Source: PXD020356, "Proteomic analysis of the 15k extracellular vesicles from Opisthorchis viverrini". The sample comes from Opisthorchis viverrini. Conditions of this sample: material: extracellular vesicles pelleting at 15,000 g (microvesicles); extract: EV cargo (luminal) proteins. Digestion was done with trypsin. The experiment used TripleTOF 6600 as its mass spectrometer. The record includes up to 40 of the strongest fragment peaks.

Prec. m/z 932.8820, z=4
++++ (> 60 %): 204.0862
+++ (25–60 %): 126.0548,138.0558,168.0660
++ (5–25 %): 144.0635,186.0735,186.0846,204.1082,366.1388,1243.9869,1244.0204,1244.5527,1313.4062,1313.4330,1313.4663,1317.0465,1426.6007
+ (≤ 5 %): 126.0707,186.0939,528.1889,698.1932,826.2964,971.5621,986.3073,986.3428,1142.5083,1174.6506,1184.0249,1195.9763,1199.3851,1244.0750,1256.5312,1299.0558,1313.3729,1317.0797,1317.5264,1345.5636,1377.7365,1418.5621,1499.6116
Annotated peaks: 138.0558 ox HexNAc fragment; 144.0635 ox HexNAc fragment; 168.0660 ox HexNAc-2H2O; 186.0735 ox HexNAc-H2O; 204.0862 ox HexNAc; 366.1388 ox HexHexNAc; 528.1889 ox Hex2HexNAc; 698.1932 b5; 826.2964 b6; 971.5621 y9; 986.3073 b7; 1142.5083 Y0^2; 1244.0204 Y1^2; 1313.4330 b10; 1317.0465 Y1+Fuc^2; 1345.5636 Y2^2; 1426.6007 Y3^2
Peptide matches:
#1 C[Carbamidomethyl]FDC[Carbamidomethyl]DKC[Carbamidomethyl]PDDPKEGN[Glycan:HexNAc4Hex3Fuc1]VTVK, strong, 90%
Molecular formula: C149H238N30O74S3; Theoretical neutral mass: 3727.4945 Da; Explained intensity: 64%; Backbone bonds with an ion: 4 of 18; Protein match: UPAR/Ly6 domain-containing protein (X801_06676, A0A1S8WSP4); Residues: 24-42; Taxon: Opisthorchis viverrini